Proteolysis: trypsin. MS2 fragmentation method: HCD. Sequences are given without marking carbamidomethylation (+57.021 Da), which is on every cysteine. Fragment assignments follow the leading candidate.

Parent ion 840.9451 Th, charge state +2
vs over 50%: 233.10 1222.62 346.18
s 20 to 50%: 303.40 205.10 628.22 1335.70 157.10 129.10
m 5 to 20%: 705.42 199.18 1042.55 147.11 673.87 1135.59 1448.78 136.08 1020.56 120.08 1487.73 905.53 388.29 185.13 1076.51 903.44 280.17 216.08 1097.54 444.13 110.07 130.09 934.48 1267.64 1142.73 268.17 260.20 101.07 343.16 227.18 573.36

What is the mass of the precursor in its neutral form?
1679.876 Da, where the mass equals 2 times (m/z − 1.00728).

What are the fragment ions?
129.10: y1-H2O
130.09: y1-NH3
147.11: y1
199.18: internal LI-CO
205.10: a2
227.18: internal LI
233.10: b2
260.20: y2
346.18: b3
388.29: y3
705.42: y6
905.53: y8
1020.56: y9
1135.59: y10
1222.62: y11
1335.70: y12
1448.78: y13

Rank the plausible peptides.
TMLISDDSITTDKLK
Chance of being right: 99%

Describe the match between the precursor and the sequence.
Calculation gives m/z 840.9399, hence an error of +6.2 ppm.